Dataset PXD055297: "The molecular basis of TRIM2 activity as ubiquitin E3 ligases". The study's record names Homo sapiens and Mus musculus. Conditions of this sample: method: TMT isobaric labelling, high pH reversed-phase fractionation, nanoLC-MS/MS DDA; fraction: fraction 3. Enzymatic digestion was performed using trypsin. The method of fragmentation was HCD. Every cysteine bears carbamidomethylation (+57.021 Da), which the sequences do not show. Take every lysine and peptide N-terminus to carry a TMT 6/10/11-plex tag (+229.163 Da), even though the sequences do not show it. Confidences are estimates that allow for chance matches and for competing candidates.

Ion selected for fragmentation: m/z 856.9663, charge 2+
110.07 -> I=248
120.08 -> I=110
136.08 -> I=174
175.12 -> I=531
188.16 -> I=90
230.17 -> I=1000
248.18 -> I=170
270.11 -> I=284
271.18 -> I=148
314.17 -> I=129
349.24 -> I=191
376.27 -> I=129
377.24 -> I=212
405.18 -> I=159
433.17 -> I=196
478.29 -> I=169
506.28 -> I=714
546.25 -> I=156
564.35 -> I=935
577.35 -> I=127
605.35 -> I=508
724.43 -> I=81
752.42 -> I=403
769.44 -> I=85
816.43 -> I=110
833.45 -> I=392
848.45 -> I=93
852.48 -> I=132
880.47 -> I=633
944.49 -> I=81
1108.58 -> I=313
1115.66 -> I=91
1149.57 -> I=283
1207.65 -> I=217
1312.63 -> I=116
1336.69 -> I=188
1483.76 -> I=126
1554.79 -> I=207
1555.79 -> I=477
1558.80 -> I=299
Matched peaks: cleaved tag 230.17, y4+ 564.35, b2+ 506.28, b5+ 880.47, y1+ 175.12, b3+ 605.35, b4+ 752.42, y7+ 833.45, y9+ 1108.58, int PGD 270.11, b8+ 1149.57, y10+ 1207.65, b1+ 377.24, int PGDY 433.17, a1+ 349.24, y11+ 1336.69, imm Y 136.08, a2+ 478.29, int PGDYI 546.25, y2-NH3+ 271.18, a5+ 852.48, a3+ 577.35, b9+ 1312.63, imm F 120.08, y7-NH3+ 816.43, prec-NH3++ 848.45, a4+ 724.43
Best hit: FEVFQPGDYIIR, very strong, 99%
PTMs: only the fixed ones
Mass error: +2.6 ppm
Bond coverage: 8 of 11
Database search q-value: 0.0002
Precursor neutral mass: 1711.918 Da
Residues whose order the peaks leave open: P6-D8